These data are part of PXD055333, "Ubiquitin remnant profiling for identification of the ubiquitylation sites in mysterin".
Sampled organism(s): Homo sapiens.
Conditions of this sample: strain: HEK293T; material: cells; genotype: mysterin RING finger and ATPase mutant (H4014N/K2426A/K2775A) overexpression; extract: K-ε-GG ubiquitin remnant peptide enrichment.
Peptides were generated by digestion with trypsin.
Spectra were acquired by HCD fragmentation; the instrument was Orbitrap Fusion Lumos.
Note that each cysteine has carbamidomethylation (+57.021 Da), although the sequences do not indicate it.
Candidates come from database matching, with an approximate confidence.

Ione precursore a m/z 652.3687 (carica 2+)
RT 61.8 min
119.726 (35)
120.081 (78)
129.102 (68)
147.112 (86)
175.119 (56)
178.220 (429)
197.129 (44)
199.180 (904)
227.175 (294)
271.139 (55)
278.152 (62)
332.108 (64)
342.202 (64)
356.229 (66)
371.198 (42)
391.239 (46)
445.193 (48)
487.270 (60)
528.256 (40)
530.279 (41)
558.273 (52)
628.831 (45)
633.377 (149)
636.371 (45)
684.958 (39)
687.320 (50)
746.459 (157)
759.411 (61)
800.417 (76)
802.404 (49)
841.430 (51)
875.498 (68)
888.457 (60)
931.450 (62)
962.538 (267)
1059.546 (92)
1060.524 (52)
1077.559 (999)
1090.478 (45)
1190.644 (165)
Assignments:
147.112  y1
278.152  y2
391.239  y3
633.377  y4
746.459  y5
875.498  y6
962.538  y7
1077.559  y8
1190.644  y9
227.175  b2
342.202  b3
558.273  b5
129.102  y1-H2O
1059.546  y8-H2O
1060.524  y8-NH3
530.279  y8-H2O(2+)
199.180  a2
332.108  internal DSE
356.229  internal IK(+114.04)
445.193  internal LDSE
487.270  internal K(+114.04)IM
Best match: LLDSEIK(+114.04)IMK
Match probability: 0.99
Modified residues: a diglycine remnant of ubiquitin on K7
Molecular formula: C57H102N14O18S
Share of listed intensity explained: 74%
Backbone bonds with an ion: 9 of 9
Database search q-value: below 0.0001
Organism: Homo sapiens
Order not fixed by the main ion series: none